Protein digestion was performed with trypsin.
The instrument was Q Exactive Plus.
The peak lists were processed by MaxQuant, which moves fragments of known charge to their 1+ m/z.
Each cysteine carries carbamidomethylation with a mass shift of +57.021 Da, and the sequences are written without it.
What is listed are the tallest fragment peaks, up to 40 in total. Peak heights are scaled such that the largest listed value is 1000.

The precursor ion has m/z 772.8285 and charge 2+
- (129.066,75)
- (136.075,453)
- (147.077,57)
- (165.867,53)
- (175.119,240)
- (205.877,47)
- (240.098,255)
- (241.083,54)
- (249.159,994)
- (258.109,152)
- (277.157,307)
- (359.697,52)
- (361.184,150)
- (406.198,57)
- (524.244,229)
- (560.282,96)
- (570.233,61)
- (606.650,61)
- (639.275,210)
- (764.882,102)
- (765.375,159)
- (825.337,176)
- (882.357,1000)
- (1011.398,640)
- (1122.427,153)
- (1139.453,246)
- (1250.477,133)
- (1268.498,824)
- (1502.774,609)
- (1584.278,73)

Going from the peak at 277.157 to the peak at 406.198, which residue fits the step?
A gap of 129.041 fits glutamate (E), residue mass 129.043.

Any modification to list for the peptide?
None.

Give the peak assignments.
175.119  y1 +R
361.184  y3 +AD
524.244  y4 +Y
639.275  y5 +D
825.337  y7 +GE
882.357  y8 +G
1011.398  y9 +E
1139.453  y10 +Q
570.233  y10²⁺
1268.498  y11 +E
277.157  b2 +YI
406.198  b3 +E
1122.427  y10-NH3
1250.477  y11-H2O
249.159  a2
240.098  int EQ-H2O
258.109  int EQ
136.075  immonium Y

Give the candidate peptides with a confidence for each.
YIEQEGGEDYADR [99%]

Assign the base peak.
m/z 882.357: y8, the last 8 residues (GGEDYADR), charge 1+.

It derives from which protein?
SAM-dependent methyltransferase (tam_2, A0A0C6ELN1), residues 208 to 220; it is shared, with other genes numbering 1.

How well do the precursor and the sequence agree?
By calculation the m/z is 772.8286, which means an error of -0.2 ppm.